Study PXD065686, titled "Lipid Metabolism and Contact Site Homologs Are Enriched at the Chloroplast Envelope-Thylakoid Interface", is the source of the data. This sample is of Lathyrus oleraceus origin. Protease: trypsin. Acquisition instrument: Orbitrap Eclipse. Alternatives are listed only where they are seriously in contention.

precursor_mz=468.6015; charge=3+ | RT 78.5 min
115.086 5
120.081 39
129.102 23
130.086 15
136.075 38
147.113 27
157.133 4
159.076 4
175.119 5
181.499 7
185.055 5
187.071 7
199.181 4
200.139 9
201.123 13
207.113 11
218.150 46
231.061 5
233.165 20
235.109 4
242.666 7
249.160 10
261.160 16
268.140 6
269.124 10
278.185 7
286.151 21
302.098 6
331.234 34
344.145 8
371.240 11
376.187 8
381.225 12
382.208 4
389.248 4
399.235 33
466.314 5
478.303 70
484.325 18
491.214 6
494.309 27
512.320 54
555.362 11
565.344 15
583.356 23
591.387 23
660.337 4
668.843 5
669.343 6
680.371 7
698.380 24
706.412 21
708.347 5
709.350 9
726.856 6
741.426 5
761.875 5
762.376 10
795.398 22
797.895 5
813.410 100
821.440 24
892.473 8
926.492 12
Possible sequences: {"ERLLADDLFLAK": "confident"}
Mods: none | Backbone bonds with an ion: 10 of 11 | Measured neutral mass: 1402.783 Da
Assigned peaks:
imm(F)	120.081
y(1)-H2O	129.102
y(1)-NH3	130.086
y(1)	147.113
internal AD-CO	159.076
internal AD	187.071
y(2)-H2O	200.139
y(2)-NH3	201.123
y(2)	218.150
internal DD	231.061
internal LF-CO	233.165
internal LF	261.160
b(2)-H2O	268.140
b(2)-NH3	269.124
b(2)	286.151
internal ADD	302.098
y(3)	331.234
internal DDL	344.145
a(3)	371.240
internal DLF	376.187
b(3)-H2O	381.225
b(3)-NH3	382.208
b(3)	399.235
y(4)	478.303
a(4)	484.325
internal DDLF	491.214
b(4)-H2O	494.309
b(4)	512.320
a(5)	555.362
b(5)-H2O	565.344
b(5)	583.356
y(5)	591.387
b(6)-H2O	680.371
b(6)	698.380
y(6)	706.412
b(7)-H2O	795.398
b(7)	813.410
y(7)	821.440
y(8)	892.473
b(8)	926.492